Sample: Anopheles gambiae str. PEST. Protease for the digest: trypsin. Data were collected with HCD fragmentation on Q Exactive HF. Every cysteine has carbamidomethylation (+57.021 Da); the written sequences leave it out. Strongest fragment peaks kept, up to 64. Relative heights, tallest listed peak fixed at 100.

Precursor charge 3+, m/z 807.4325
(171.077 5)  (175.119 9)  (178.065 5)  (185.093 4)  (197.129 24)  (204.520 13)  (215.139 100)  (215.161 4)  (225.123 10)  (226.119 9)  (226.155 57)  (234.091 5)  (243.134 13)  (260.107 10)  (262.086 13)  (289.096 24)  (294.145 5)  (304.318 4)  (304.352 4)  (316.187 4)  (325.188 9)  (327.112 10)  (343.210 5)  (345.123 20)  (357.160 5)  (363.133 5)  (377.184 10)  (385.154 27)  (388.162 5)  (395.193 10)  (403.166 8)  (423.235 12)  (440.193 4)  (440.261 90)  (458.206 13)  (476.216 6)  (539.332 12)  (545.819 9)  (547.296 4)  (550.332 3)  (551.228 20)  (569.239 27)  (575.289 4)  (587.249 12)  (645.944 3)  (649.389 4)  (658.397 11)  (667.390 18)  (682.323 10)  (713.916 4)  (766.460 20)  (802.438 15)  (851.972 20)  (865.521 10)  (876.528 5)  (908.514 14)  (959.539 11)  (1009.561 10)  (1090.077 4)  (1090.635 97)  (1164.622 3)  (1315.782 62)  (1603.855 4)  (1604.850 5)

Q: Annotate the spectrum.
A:
mz,ion
175.119,y1 +R
343.210,y3 +PA
440.261,y4 +P
539.332,y5 +V
667.390,y6 +Q
766.460,y7 +V
865.521,y8 +V
1090.635,y10 +PQ
545.819,y10²⁺
1315.782,y12 +PK
658.397,y12²⁺
1603.855,y14 +CQ
802.438,y14²⁺
851.972,y15²⁺ +V
908.514,y16²⁺ +L
1009.561,y18²⁺ +TT
243.134,b2 +EI
403.166,b3 +C
423.235,y4-NH3
713.916,y13-NH3²⁺
225.123,b2-H2O
385.154,b3-H2O
587.249,b5-H2O
215.139,a2
197.129,VP internal
226.119,QP internal
226.155,PK internal
234.091,CT-CO internal
260.107,VC internal
262.086,CT internal
289.096,CQ internal
316.187,TTL internal
325.188,PQV internal
345.123,CTT-H2O internal
363.133,CTT internal
388.162,VCQ internal
476.216,ICTT internal
550.332,PKPQV internal
1604.850,y14 isotope

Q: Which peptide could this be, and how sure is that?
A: EICTTLVCQPKPQVVQVPPAR, 0.99